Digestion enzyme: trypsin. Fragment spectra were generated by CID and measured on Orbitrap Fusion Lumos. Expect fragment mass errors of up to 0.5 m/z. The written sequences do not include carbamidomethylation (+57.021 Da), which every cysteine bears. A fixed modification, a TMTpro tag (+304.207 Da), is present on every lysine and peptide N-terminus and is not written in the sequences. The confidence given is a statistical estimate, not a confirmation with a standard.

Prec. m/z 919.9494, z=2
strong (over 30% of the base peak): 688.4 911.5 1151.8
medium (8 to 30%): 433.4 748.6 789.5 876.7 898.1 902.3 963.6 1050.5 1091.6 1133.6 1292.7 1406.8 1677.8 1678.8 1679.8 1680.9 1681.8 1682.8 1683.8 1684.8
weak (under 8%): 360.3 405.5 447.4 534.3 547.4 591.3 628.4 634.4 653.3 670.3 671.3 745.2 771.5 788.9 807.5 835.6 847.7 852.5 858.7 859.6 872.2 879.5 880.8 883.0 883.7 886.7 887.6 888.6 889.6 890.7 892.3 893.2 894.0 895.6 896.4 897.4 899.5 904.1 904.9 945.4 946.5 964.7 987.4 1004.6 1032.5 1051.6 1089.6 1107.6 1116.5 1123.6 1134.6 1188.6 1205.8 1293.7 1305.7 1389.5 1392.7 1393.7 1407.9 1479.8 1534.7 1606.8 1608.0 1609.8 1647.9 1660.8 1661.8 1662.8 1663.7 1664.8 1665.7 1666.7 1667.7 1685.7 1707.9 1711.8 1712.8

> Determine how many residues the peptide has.
Length: 15 residues.

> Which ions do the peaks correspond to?
mz,ion
447.4,y4
534.3,y5
591.3,y6
688.4,y7
789.5,y8
876.7,y9
1004.6,y10
1091.6,y11
1205.8,y12
1292.7,y13
1406.8,y14
433.4,b1
547.4,b2
634.4,b3
748.6,b4
835.6,b5
963.6,b6
1050.5,b7
1151.8,b8
1305.7,b10
1392.7,b11
1479.8,b12
1664.8,b14
858.7,y9-H2O
1133.6,b8-H2O
1123.6,a8
859.6,y9-H2O+i
964.7,b6+i
1051.6,b7+i
1293.7,y13+i
1393.7,b11+i
1407.9,y14+i
1665.7,b14+i

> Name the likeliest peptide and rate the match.
QNSNSQSTPGSSGQR - confident

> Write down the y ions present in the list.
y4, y5, y6, y7, y8, y9, y10, y11, y12, y13 and y14.

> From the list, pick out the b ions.
b1, b2, b3, b4, b5, b6, b7, b8, b10, b11, b12 and b14.

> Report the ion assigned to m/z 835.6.
The ion at m/z 835.6 is b5, corresponding to the first 5 residues (QNSNS), charge 1+.

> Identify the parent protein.
Nuclear envelope pore membrane protein POM 121 (POM121, Q96HA1), residues 490 to 504 (shared; other genes: 2).